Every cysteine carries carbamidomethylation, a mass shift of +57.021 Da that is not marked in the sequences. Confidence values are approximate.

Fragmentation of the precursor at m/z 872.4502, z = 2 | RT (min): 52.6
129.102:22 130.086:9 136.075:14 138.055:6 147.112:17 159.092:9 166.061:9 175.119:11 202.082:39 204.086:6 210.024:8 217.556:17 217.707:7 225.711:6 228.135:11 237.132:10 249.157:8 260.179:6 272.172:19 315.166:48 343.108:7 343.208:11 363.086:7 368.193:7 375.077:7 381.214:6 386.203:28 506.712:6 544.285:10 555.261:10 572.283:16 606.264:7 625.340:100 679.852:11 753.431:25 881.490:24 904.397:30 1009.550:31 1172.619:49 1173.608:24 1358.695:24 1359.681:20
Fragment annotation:
625.340  y6
1172.619  y10
315.166  b3
202.082  b2
1009.550  y9
386.203  b4
753.431  y7
881.490  y8
1358.695  y11
272.172  y2
572.283  b5
136.075  imm Y
175.119  y1
679.852  y11²⁺
343.208  y3
228.135  int. NL
544.285  a5
555.261  b5-NH3
159.092  imm W
606.264  int. WYQQ
368.193  b4-H2O
Possible peptides:
#1 SNLAWYQQKPGQAPR | near certain, 99%
Mods: none
Molecular formula: C78H118N24O22
Calculated monoisotopic mass: 1742.8853 Da
Precursor error: +0.3 ppm
Intensity explained: 68%
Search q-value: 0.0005
Precursor neutral mass: 1742.886 Da
Peptide ends: one end was not made by the enzyme

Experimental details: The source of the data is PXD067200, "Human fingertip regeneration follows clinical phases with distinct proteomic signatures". This sample is of Homo sapiens origin. The sample: material: wound fluid; clinical group: fingertip amputation wound; treatment: silicone finger cap. The digestion used trypsin. The peptides were measured on Q Exactive HF.